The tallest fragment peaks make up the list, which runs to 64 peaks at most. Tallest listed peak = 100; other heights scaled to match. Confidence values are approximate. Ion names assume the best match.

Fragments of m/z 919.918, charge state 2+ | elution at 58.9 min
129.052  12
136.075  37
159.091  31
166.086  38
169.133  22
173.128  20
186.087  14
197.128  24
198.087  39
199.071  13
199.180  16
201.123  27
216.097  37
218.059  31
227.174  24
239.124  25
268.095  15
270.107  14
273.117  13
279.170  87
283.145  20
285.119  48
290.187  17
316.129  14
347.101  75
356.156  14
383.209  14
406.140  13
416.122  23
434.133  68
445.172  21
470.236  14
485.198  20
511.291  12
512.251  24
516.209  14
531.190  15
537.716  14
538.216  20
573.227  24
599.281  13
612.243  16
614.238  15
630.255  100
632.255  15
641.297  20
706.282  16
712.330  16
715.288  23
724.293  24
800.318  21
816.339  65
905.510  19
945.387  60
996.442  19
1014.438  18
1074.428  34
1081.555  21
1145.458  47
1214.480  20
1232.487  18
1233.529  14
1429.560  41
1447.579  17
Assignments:
166.086 y1
279.170 y2
218.059 b2
347.101 b3
434.133 b4
531.190 b5
630.255 b6
816.339 b7
945.387 b8
1074.428 b9
1145.458 b10
1232.487 b11
1447.579 b13
416.122 b4-H2O
612.243 b6-H2O
1214.480 b11-H2O
1429.560 b13-H2O
406.140 a4
169.133 PV-CO internal
173.128 SL-CO internal
197.128 PV internal
198.087 SQ-H2O internal
199.180 LL-CO internal
201.123 SL internal
216.097 SQ internal
227.174 LL internal
316.129 WE internal
383.209 PVW internal
445.172 WEE internal
470.236 SPVW internal
512.251 PVWE internal
516.209 WEEA internal
641.297 PVWEE internal
712.330 PVWEEA internal
159.091 immonium W
Sequence: C(+57.02)GESPVWEEASQSLLF
Match probability: 0.99
Molecular formula: C81H119N19O28S
Calculated monoisotopic mass: 1837.8193 Da
Bond coverage: 13 of 15
Termini: one end was not made by the enzyme
Order not fixed by the main ion series: C1-G2, Q12-S13

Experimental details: The sample: material: liver. Enzymatic digestion was performed using trypsin. Fragmentation was done with HCD.